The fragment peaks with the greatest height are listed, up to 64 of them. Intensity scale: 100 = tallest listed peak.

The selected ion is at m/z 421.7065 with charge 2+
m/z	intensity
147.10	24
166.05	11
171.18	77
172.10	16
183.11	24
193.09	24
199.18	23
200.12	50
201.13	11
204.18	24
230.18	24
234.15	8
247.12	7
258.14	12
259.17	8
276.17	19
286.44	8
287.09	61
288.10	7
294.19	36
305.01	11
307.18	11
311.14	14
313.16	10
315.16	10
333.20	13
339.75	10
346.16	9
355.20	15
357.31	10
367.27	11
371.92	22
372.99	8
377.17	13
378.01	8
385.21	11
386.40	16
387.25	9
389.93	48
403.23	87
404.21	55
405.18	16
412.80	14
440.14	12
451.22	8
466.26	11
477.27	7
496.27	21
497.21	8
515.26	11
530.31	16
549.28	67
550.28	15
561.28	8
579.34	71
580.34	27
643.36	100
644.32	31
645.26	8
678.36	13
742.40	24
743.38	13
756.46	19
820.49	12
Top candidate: AQLVDM[Oxidation]K and a sodium ion in place of a proton (+21.982 Da), position not fixed by the fragments - 90%
Measured neutral mass: 841.398 Da
Ion assignments: 147.10: y1, 183.11: b2-NH3, 200.12: b2, 276.17: y2-H2O, 294.19: y2, 313.16: b3, 386.40: y6²⁺, 412.80: precursor-H2O²⁺, 530.31: y4, 549.28: b5, 550.28: b5 13C, 643.36: y5, 644.32: y5 13C, 678.36: b6-H2O

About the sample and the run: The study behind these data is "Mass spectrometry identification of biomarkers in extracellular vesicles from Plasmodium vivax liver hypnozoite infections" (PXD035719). Recorded for this sample: material: plasma extracellular vesicles. Protein cleavage by trypsin. Instrument used: Orbitrap Fusion Lumos. Fragmentation used: HCD. Low-resolution MS/MS; allow 0.5 m/z on fragment masses.